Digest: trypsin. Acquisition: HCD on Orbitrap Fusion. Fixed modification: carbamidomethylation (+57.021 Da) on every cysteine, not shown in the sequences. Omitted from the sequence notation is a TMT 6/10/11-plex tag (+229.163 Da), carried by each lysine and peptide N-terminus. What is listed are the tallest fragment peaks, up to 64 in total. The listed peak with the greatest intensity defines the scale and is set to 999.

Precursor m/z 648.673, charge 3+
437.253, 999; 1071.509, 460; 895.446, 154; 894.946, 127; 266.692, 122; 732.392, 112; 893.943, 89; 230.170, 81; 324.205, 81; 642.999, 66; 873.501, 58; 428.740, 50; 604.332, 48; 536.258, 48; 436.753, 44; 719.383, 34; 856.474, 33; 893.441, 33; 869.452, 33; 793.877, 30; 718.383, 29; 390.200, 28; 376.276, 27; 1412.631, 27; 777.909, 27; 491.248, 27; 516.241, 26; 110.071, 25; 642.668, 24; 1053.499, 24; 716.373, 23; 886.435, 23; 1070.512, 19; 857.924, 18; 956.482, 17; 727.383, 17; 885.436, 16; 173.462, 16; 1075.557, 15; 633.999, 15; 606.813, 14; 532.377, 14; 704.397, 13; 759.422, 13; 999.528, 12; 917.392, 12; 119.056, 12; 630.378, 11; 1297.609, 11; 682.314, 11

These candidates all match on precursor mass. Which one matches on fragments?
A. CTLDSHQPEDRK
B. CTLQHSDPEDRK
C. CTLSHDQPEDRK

CTLQHSDPEDRK, option B.

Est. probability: 99%
Explained peaks: 376.276 -> y1, 532.377 -> y2, 266.692 -> y2 2+, 324.205 -> y3 2+, 873.501 -> y5, 437.253 -> y5 2+, 1075.557 -> y7, 606.813 -> y8 2+, 727.383 -> y10 2+, 777.909 -> y11 2+, 390.200 -> b1, 491.248 -> b2, 604.332 -> b3, 732.392 -> b4, 869.452 -> b5, 956.482 -> b6, 1071.509 -> b7, 536.258 -> b7 2+, 1297.609 -> b9, 1412.631 -> b10, 630.378 -> y3-NH3, 759.422 -> y4-NH3, 856.474 -> y5-NH3, 428.740 -> y5-NH3 2+, 718.383 -> y10-H2O 2+, 1053.499 -> b7-H2O, 704.397 -> a4, 642.668 -> p-H2O 3+, 642.999 -> p-NH3 3+, 110.071 -> H immonium, 230.170 -> cleaved tag